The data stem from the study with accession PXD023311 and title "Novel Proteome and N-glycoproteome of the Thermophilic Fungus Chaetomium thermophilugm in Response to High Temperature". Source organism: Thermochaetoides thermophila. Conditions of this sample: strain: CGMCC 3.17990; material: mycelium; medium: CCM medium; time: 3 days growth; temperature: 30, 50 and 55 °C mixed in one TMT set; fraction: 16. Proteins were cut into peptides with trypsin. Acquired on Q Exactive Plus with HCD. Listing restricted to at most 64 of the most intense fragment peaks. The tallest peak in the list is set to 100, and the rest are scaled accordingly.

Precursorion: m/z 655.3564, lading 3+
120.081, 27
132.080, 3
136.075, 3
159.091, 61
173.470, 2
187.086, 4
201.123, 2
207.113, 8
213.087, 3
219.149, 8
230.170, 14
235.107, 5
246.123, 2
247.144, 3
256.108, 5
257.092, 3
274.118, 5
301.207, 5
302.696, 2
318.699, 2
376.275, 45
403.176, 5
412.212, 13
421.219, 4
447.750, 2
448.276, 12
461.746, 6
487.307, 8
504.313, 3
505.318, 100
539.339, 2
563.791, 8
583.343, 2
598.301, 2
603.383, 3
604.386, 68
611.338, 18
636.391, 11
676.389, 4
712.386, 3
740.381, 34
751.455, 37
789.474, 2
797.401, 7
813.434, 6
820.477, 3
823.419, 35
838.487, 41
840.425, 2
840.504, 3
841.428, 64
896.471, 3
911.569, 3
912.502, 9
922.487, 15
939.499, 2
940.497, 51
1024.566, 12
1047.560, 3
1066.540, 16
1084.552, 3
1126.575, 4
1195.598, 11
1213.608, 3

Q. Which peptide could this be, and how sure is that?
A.
1) (tmt)-AFYETVWSFVEK(tmt), probability 0.99

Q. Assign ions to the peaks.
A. 120.081 immonium F | 136.075 immonium Y | 159.091 immonium W | 201.123 int(TV) | 207.113 int(SF-CO) | 219.149 int(FV-CO) | 230.170 whole tag | 235.107 int(SF) | 246.123 int(WS-CO) | 247.144 int(FV) | 256.108 int(WS-H2O) | 274.118 int(WS) | 301.207 b1 | 302.696 y3++ | 376.275 y1 | 448.276 b2 | 487.307 y2-H2O | 505.318 y2 | 583.343 a3 | 604.386 y3 | 611.338 b3 | 712.386 a4 | 740.381 b4 | 751.455 y4 | 813.434 a5 | 820.477 y5-H2O | 823.419 b5-H2O | 838.487 y5 | 841.428 b5 | 912.502 a6 | 922.487 b6-H2O | 940.497 b6 | 1024.566 y6 | 1126.575 b7 | 1195.598 b8-H2O | 1213.608 b8

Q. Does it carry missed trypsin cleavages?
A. No missed cleavages.

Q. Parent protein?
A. NADH-ubiquinone oxidoreductase 78 kDa subunit, mitochondrial (CTHT_0005960, G0RYA1, Chaetomium thermophilum), residues 501 to 512.

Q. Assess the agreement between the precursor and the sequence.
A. The deviation from the calculated m/z of 655.3572 is -1.2 ppm.